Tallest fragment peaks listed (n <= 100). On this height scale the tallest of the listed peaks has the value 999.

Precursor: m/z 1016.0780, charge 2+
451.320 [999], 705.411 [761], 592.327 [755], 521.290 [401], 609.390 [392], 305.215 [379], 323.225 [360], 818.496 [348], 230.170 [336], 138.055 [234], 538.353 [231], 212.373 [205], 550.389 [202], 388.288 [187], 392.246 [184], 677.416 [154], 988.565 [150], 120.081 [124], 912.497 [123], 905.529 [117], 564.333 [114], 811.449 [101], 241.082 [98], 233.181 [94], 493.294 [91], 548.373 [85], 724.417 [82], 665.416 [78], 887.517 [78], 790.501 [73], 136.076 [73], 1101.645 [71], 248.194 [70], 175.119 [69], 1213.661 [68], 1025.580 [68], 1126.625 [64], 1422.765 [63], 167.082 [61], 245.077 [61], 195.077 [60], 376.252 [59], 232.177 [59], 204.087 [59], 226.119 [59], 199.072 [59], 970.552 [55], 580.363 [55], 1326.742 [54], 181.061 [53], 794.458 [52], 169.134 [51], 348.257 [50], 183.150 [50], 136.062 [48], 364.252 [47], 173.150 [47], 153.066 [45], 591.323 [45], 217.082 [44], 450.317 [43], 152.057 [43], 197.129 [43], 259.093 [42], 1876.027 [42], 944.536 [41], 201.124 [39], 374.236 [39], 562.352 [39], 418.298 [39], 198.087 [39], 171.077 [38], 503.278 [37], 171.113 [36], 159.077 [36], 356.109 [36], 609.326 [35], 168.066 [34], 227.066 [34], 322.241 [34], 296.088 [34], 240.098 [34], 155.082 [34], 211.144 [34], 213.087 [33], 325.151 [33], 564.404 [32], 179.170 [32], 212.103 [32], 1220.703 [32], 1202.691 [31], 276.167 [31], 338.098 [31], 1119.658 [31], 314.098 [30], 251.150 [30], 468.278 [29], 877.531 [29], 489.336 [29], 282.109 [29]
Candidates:
  (tmtpro)-SEALLSTLTSDASK(tmtpro) (0.99)
Precursor mass error: +1.1 ppm | Matched intensity: 58% | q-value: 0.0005 | Organism: Mus musculus | Precursor neutral mass: 2030.141 Da
Annotation: 159.08 [internal-AS]; 201.12 [internal-LS]; 305.22 [whole tag]; 364.25 [a(1)]; 392.25 [b(1)]; 451.32 [y(1)]; 493.29 [a(2)]; 503.28 [b(2)-H2O]; 521.29 [b(2)]; 538.35 [y(2)]; 564.33 [a(3)]; 592.33 [b(3)]; 609.39 [y(3)]; 677.42 [a(4)]; 705.41 [b(4)]; 724.42 [y(4)]; 790.50 [a(5)]; 811.45 [y(5)]; 818.50 [b(5)]; 877.53 [a(6)]; 887.52 [b(6)-H2O]; 905.53 [b(6)]; 912.50 [y(6)]; 988.57 [b(7)-H2O]; 1025.58 [y(7)]; 1101.65 [b(8)-H2O]; 1119.66 [b(8)]; 1126.63 [y(8)]; 1202.69 [b(9)-H2O]; 1213.66 [y(9)]; 1220.70 [b(9)]; 1326.74 [y(10)]; 1422.77 [b(11)]

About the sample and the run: Sampled organism(s): Mus musculus. Sample details: run type: fraction series; material: leukemia cells from xenograft; health: CRLF2-rearranged Ph-like B-cell acute lymphoblastic leukemia; treatment: ruxolitinib in vivo; extract: TiO2 phosphopeptide enrichment; mixed channels: ruxolitinib 0, 3, 7, 28, 56 days in two xenograft models; fraction: 18. Protein cleavage by trypsin. The instrument was Q Exactive HF, and the fragmentation method was HCD.